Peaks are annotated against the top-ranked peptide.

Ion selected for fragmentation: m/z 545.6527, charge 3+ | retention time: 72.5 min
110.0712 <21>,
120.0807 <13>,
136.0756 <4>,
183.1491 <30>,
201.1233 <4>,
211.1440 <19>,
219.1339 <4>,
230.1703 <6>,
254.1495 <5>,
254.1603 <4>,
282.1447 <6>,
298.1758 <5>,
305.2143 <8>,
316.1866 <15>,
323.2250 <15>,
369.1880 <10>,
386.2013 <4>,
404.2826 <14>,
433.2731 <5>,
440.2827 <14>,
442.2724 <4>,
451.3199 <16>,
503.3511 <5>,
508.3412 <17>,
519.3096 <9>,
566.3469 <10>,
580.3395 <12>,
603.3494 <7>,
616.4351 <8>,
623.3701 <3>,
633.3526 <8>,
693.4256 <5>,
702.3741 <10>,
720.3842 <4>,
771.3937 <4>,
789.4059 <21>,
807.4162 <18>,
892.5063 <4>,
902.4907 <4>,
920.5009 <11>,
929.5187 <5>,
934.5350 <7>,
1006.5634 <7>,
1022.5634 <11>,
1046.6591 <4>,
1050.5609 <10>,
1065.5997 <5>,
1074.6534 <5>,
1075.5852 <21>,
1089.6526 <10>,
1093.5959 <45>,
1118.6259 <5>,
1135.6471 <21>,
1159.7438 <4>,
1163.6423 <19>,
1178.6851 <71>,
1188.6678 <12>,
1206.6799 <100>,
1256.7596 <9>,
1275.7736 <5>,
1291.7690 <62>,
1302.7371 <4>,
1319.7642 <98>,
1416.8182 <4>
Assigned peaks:
136.08,Imm-Y
201.12,y_2-H2O
219.13,y_2
298.18,y_3-H2O
305.21,tag ion
316.19,y_3
1006.56,b_6
1065.60,a_7
1075.59,b_7-H2O
1093.60,b_7
1178.69,a_8
1188.67,b_8-H2O
1206.68,b_8
1291.77,a_9
1302.74,b_9-NH3
1319.76,b_9
1416.82,b_10
Peptide call: [+304.2071]-RPDLYGSLLPLS [90%]
PTMs: a TMTpro tag on the N-terminus; Elemental formula: C69[13C]7H124N16[15N]2O21; Monoisotopic mass: 1633.9364 Da; Explained intensity: 50%; Species: Rattus norvegicus; Neutral mass: 1633.936 Da

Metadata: The sample under study is from Rattus norvegicus. Sample details: material: hippocampus; time: young adult (8 weeks old at start); tmt mix: ethanol gavage and water gavage rats; fraction: 13. Proteins were proteolysed with trypsin. Tandem mass spectra were obtained on Q Exactive HF.